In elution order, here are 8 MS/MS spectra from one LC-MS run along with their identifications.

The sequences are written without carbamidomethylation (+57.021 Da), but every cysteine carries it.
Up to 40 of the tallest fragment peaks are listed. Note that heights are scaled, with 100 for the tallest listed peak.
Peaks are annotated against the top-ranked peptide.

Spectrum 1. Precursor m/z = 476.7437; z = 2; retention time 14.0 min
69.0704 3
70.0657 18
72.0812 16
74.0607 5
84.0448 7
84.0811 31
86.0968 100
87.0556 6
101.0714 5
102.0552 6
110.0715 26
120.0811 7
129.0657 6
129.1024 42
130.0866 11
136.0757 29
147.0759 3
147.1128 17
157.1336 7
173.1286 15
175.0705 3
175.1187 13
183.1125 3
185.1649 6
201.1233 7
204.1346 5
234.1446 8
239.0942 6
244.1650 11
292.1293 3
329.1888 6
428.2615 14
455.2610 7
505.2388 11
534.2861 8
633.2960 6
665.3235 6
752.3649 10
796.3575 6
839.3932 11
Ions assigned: y1 at 147.1128 | y5 at 534.2861 | y6 at 665.3235 | y7 at 752.3649 | y8 at 839.3932 | b2 at 201.1233 | y1-H2O at 129.1024 | y1-NH3 at 130.0866 | b2-H2O at 183.1125 | a2 at 173.1286 | imm T at 74.0607 | imm Q-NH3 at 84.0448 | imm K-NH3 at 84.0811 | imm L/I at 86.0968 | imm Q at 101.0714
Best hit: ISSMSTQAK - 0.99

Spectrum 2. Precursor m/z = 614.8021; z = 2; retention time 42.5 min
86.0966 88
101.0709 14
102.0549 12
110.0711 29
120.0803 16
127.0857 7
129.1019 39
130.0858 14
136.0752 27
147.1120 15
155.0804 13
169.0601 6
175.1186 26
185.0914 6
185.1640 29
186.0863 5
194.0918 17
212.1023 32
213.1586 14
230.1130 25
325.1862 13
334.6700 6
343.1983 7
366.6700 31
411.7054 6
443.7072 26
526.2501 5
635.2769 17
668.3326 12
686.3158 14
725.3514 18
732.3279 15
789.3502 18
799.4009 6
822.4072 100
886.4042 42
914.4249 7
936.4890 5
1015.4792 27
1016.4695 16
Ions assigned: y1 at 175.1186 | y5 at 635.2769 | y6 at 732.3279 | y6++ at 366.6700 | y7 at 789.3502 | y8 at 886.4042 | y8++ at 443.7072 | b2 at 230.1130 | b3 at 343.1983 | y6-CH4SO at 668.3326 | y6-CH4SO++ at 334.6700 | y7-CH4SO at 725.3514 | y8-CH4SO at 822.4072 | y8-CH4SO++ at 411.7054 | b2-H2O at 212.1023 | b3-H2O at 325.1862 | a1 at 101.0709 | internal PG-CO at 127.0857 | internal PG at 155.0804 | imm L/I at 86.0966 | imm E at 102.0549
Best hit: QTLPGPPESM[Oxidation]R - 0.99
Looks chimeric with: VITDITSAHDR, 2+, precursor 614.32. Ions: b2 at 213.1586 | y6 at 686.3158 | y7 at 799.4009 | y8 at 914.4249 | y9 at 1015.4792

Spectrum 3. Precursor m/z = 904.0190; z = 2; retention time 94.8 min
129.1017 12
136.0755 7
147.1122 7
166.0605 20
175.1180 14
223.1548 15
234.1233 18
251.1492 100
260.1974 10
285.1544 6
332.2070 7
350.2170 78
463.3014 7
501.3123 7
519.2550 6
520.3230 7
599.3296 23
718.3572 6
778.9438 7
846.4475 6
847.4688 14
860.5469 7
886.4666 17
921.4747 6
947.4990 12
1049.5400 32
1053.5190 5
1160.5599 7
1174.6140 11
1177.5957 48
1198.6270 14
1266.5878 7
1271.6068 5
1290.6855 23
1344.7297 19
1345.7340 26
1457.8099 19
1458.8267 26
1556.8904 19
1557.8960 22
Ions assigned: y1 at 147.1122 | y2 at 260.1974 | y6 at 718.3572 | y7 at 846.4475 | y8 at 947.4990 | y10 at 1174.6140 | y12 at 1344.7297 | y13 at 1457.8099 | y14 at 1556.8904 | y14++ at 778.9438 | y15++ at 847.4688 | b2 at 251.1492 | b3 at 350.2170 | b4 at 463.3014 | b5 at 520.3230 | y1-H2O at 129.1017 | b3-H2O at 332.2070 | a2 at 223.1548 | internal GLN at 285.1544 | y12 isotope at 1345.7340 | y14 isotope at 1557.8960
Best hit: LHVLGLNITKDDEVLK - 0.99

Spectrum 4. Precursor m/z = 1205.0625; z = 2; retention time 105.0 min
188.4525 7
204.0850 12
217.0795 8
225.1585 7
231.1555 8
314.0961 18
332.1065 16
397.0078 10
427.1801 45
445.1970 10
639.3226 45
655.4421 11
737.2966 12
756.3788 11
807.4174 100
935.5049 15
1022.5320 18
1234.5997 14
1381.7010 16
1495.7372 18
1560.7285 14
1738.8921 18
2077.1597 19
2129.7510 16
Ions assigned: y5 at 639.3226 | y7 at 807.4174 | y8 at 935.5049 | y9 at 1022.5320 | b3 at 332.1065 | b4 at 445.1970 | b6 at 737.2966 | y13-CH4SO at 1495.7372 | b3-H2O at 314.0961 | b4-H2O at 427.1801 | a2 at 217.0795
Best hit: DESLYEINFM[Oxidation]ESKPAPGFYR - 0.90

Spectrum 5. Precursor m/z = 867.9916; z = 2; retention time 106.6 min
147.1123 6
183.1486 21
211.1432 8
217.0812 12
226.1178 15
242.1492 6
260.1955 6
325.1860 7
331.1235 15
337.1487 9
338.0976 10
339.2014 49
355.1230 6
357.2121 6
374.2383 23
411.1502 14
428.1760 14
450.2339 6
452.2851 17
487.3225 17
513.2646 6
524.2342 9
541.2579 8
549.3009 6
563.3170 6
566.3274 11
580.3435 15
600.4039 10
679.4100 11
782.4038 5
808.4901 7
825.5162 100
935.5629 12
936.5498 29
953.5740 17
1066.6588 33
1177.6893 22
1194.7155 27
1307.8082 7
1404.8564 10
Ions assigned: y1 at 147.1123 | y2 at 260.1955 | y3 at 374.2383 | y4 at 487.3225 | y5 at 600.4039 | y7 at 825.5162 | y8 at 953.5740 | y9 at 1066.6588 | y10 at 1194.7155 | y11 at 1307.8082 | y12 at 1404.8564 | b2 at 217.0812 | b3 at 331.1235 | b4 at 428.1760 | b5 at 541.2579 | b7 at 782.4038 | y3-NH3 at 357.2121 | y7-NH3 at 808.4901 | y8-NH3 at 936.5498 | y10-NH3 at 1177.6893 | b4-NH3 at 411.1502 | b5-NH3 at 524.2342 | a5 at 513.2646 | internal PI-CO at 183.1486 | internal PI at 211.1432 | internal QP at 226.1178 | internal IQ at 242.1492 | internal NPI at 325.1860 | internal PIQ at 339.2014 | internal PIQL at 452.2851 | internal PQLIN at 566.3274 | internal PIQLQ at 580.3435 | internal PQLINL at 679.4100
Best hit: TDNPIQLQPQLINLK - 0.99

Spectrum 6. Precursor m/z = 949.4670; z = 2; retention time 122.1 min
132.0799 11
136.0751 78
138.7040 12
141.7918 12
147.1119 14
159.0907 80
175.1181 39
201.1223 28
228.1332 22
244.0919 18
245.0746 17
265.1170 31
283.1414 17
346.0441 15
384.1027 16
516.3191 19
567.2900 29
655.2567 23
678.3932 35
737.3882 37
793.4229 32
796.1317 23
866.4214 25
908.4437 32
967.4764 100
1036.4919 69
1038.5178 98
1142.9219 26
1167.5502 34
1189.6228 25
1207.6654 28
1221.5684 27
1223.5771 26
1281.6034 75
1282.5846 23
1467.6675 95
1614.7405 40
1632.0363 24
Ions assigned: y1 at 175.1181 | y5 at 567.2900 | y7 at 737.3882 | y8 at 866.4214 | y9 at 967.4764 | y10 at 1038.5178 | y11 at 1167.5502 | y12 at 1281.6034 | y14 at 1467.6675 | y15 at 1614.7405 | internal LS at 201.1223 | internal EN at 244.0919
Best hit: IGIFGENEATEGLSFTGR - 0.99

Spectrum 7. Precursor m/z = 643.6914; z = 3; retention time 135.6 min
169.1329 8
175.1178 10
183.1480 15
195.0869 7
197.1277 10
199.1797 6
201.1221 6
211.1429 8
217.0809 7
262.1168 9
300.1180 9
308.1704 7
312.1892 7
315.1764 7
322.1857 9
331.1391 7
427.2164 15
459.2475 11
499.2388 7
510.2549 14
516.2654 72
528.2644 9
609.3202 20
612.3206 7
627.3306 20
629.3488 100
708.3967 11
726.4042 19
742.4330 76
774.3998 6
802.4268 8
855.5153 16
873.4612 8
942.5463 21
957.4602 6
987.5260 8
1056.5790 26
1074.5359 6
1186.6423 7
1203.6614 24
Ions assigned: y1 at 175.1178 | y2 at 322.1857 | y3 at 459.2475 | y4 at 516.2654 | y5 at 629.3488 | y5++ at 315.1764 | y6 at 742.4330 | y7 at 855.5153 | y8 at 942.5463 | y9 at 1056.5790 | y10 at 1203.6614 | b2 at 197.1277 | b6 at 627.3306 | b7 at 726.4042 | b8 at 873.4612 | b10 at 1074.5359 | y4-NH3 at 499.2388 | y5-NH3 at 612.3206 | y10-NH3 at 1186.6423 | b6-H2O at 609.3202 | b7-H2O at 708.3967 | a2 at 169.1329 | internal PL-CO at 183.1480 | internal GH at 195.0869 | internal TV at 201.1221 | internal PL at 211.1429 | internal TD at 217.0809 | internal FN at 262.1168 | internal IGH at 308.1704 | internal PLT at 312.1892 | internal PLTD at 427.2164 | internal PLTDT at 528.2644
Best hit: VPLTDTVFNSLIIGHFR - 0.98

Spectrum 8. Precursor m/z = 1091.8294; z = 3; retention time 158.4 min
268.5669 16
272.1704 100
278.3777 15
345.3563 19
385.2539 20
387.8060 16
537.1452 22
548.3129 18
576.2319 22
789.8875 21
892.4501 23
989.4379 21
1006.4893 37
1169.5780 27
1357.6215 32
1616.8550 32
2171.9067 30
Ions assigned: y2 at 272.1704 | y3 at 385.2539 | y4 at 548.3129 | y7 at 892.4501 | y8 at 1006.4893 | y11 at 1357.6215
Best hit: SLIDMYSDVLDELSGYDSTYNTQDYLPR - 0.90

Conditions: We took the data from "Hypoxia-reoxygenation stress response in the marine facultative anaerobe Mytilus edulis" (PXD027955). The sample derives from Mytilus edulis. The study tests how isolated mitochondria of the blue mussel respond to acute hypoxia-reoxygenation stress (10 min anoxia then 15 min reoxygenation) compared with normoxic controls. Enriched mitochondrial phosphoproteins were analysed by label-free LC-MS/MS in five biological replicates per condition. The sample: material: digestive gland mitochondria; extract: phosphoprotein enrichment; treatment: hypoxia-reoxygenation (10 min anoxia, 15 min reoxygenation). The enzyme used for digestion was trypsin. The experiment used Q Exactive as its mass spectrometer.